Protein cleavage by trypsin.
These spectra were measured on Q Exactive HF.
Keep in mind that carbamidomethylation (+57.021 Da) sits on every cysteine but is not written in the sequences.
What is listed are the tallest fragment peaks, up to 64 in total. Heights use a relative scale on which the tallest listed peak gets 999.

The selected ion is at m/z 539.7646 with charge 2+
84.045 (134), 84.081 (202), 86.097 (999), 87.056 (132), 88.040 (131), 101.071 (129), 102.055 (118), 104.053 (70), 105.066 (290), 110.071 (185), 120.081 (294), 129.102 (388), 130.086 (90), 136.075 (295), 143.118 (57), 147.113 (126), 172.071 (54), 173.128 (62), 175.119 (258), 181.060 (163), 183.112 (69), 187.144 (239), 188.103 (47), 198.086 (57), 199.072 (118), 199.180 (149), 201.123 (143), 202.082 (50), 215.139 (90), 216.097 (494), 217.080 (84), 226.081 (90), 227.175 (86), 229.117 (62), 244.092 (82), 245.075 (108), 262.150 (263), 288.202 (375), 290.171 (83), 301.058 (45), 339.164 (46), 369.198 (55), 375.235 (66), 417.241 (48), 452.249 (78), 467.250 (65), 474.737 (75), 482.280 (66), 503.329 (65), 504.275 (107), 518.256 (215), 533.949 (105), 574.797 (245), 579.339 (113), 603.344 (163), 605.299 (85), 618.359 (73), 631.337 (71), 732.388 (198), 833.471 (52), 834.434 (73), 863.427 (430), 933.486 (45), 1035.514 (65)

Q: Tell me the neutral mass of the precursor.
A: With 1.00728 as the proton mass, (m/z − 1.00728) × 2 = 1077.515 Da.

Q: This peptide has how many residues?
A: 9 residues in total.

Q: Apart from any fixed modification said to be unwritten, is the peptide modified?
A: No, none to report.

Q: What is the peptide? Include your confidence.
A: SQMEVTDLR
P(correct): 99%
Other possibilities: n/a

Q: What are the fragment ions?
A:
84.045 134 immonium E-H2O
84.081 202 none
86.097 999 immonium L/I
87.056 132 none
88.040 131 immonium D
101.071 129 immonium Q
102.055 118 immonium E
104.053 70 immonium M
105.066 290 none
110.071 185 none
120.081 294 none
129.102 388 none
130.086 90 none
136.075 295 none
143.118 57 none
147.113 126 none
172.071 54 none
173.128 62 none
175.119 258 y1
181.060 163 none
183.112 69 none
187.144 239 none
188.103 47 a2
198.086 57 b2-H2O
199.072 118 b2-NH3
199.180 149 none
201.123 143 none
202.082 50 none
215.139 90 none
216.097 494 b2
217.080 84 none
226.081 90 none
227.175 86 none
229.117 62 none
244.092 82 none
245.075 108 none
262.150 263 none
288.202 375 y2
290.171 83 none
301.058 45 none
339.164 46 none
369.198 55 none
375.235 66 none
417.241 48 none
452.249 78 none
467.250 65 none
474.737 75 none
482.280 66 none
503.329 65 none
504.275 107 y4
518.256 215 none
533.949 105 none
574.797 245 none
579.339 113 none
603.344 163 y5
605.299 85 none
618.359 73 none
631.337 71 none
732.388 198 y6
833.471 52 none
834.434 73 none
863.427 430 y7
933.486 45 none
1035.514 65 none
Likely co-fragmented peptide: QDIILSNSEDKSIR/3 at m/z 539.95, with b2 244.092, y3 375.235, y4 503.329, y5 618.359, y7 834.434